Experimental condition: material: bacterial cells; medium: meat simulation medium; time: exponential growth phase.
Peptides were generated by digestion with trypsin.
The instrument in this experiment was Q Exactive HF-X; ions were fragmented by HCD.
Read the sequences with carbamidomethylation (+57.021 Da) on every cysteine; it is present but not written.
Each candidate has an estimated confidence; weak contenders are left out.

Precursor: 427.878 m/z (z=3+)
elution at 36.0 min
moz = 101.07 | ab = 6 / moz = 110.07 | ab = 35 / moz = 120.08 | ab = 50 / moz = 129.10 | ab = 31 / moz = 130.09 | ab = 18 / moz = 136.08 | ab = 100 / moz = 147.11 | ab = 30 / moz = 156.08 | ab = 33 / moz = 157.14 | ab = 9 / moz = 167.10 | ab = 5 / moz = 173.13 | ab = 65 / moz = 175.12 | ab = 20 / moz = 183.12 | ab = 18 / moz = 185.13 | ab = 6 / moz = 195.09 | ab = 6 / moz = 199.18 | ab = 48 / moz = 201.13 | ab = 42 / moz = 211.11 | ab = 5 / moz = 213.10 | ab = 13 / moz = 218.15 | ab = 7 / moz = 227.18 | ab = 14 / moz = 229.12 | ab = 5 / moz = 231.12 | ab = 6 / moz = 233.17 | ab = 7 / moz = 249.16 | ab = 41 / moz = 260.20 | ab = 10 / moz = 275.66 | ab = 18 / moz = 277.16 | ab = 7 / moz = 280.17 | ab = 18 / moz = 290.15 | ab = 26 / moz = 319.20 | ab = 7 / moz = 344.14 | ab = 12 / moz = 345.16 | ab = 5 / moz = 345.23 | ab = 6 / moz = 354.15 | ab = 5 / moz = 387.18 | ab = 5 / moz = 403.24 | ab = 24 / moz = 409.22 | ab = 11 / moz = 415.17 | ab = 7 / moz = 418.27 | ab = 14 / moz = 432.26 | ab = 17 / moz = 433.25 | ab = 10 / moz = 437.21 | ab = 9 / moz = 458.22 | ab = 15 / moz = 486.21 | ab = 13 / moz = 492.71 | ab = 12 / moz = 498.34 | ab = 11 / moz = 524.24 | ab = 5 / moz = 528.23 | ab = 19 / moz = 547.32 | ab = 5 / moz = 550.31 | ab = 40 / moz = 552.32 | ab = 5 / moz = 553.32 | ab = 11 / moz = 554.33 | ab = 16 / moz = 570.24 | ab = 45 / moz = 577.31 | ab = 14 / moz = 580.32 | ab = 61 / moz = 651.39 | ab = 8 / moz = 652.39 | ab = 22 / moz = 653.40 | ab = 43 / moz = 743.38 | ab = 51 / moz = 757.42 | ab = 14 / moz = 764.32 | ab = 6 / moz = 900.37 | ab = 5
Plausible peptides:
#1 LLAGYGHPEMGH 0.95
Modified residues: none | Chemical formula: C57H84N16O16S | Matched intensity: 28% | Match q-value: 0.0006 | Protein match: Fructokinase (RAK27_00030, A0AAW9K0W6) | Protein positions: 143-154 | Observed mass: 1280.612 Da
Annotation: Y immonium (136.08); a2 (199.18); y5 (570.24); H immonium (110.07); y1 (156.08); y10(2+) (528.23); b2 (227.18); y2 (213.10); y3 (344.14); y9(2+) (492.71); internal-GYGH (415.17); y7 (764.32); y6(2+) (354.15)